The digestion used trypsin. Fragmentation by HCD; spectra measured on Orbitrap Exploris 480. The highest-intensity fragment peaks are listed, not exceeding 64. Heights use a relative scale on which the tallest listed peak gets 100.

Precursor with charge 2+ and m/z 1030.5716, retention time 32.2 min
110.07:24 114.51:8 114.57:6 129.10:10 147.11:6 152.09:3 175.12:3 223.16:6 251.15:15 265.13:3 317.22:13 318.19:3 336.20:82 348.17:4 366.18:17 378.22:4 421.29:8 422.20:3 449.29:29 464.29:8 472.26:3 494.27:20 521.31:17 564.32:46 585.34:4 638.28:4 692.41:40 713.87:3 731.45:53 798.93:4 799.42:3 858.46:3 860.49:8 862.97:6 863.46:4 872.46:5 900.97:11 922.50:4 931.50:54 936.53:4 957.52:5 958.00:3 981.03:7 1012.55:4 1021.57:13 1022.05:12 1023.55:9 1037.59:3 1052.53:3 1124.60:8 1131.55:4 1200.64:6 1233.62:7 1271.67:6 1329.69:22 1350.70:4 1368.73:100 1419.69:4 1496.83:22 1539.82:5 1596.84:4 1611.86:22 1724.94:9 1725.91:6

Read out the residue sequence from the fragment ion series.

The 2+ precursor ion, m/z 1030.5716, has neutral mass 2059.129 Da.

The y ladder begins at 19.018 (water plus a proton) and is read from the C-terminus:
y1 147.11: +128.09 = K
y3 317.22: +170.11 = a gap consistent with A + V, or G + L/I
y4 464.29: +147.07 = F
y5 521.31: +57.02 = G
y7 731.45: +210.14 = a gap consistent with L/I + P
y8 860.49: +129.04 = E
y9 1023.55: +163.06 = Y
y10 1124.60: +101.05 = T
y11 1271.67: +147.07 = F
y12 1368.73: +97.06 = P
y13 1496.83: +128.10 = K
y14 1611.86: +115.03 = D
y15 1724.94: +113.08 = L/I
Last y ion to whole peptide (MH+): 335.20 = a gap that this step does not resolve

For the b series, read from the N-terminus and start from a proton (1.007):
b ion 336.20: +335.19 = a gap that this step does not resolve
b ion 449.29: +113.09 = L/I
b ion 564.32: +115.03 = D
b ion 692.41: +128.09 = K
b ion 936.53: +244.12 = a gap consistent with F + P, or L/I + M
b ion 1037.59: +101.06 = T
b ion 1200.64: +163.05 = Y
b ion 1329.69: +129.05 = E
b ion 1539.82: +210.13 = a gap consistent with L/I + P
b ion 1596.84: +57.02 = G

Reading, N- to C-terminus: <gap 335.19>LDKPFTYE<gap 210.13>GF<gap 170.11>K (unresolved stretches are given as masses). Read L as L or I.

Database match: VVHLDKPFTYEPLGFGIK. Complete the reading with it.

VVH accounts for the 335.19 gap (calc. 335.196).
PL accounts for the 210.13 gap (calc. 210.137).
GI accounts for the 170.11 gap (calc. 170.106).
Calculated mass 2059.114 Da; observed 2059.129 Da.

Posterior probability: 0.99
Fragment matches: 147.11 (y(1) +K), 317.22 (y(3) +GI), 464.29 (y(4) +F), 521.31 (y(5) +G), 731.45 (y(7) +PL), 860.49 (y(8) +E), 1023.55 (y(9) +Y), 1124.60 (y(10) +T), 1271.67 (y(11) +F), 1368.73 (y(12) +P), 1496.83 (y(13) +K), 1611.86 (y(14) +D), 1724.94 (y(15) +L), 862.97 (y(15)(2+)), 931.50 (y(16)(2+) +H), 981.03 (y(17)(2+) +V), 336.20 (b(3) +VVH), 449.29 (b(4) +L), 564.32 (b(5) +D), 692.41 (b(6) +K), 936.53 (b(8) +PF), 1037.59 (b(9) +T), 1200.64 (b(10) +Y), 1329.69 (b(11) +E), 713.87 (b(12)(2+) +P), 1539.82 (b(13) +L), 1596.84 (b(14) +G), 798.93 (b(14)(2+)), 872.46 (b(15)(2+) +F), 900.97 (b(16)(2+) +G), 957.52 (b(17)(2+) +I), 129.10 (y(1)-H2O), 1350.70 (y(12)-H2O), 922.50 (y(16)-H2O(2+)), 1725.91 (b(15)-H2O), 863.46 (b(15)-H2O(2+)), 421.29 (a(4)), 1021.57 (p-H2O(2+)), 1022.05 (p-NH3(2+)), 223.16 (internal-HL-CO), 251.15 (internal-HL), 366.18 (internal-HLD), 472.26 (internal-PLGFG), 494.27 (internal-HLDK), 585.34 (internal-PLGFGI), 110.07 (immonium H)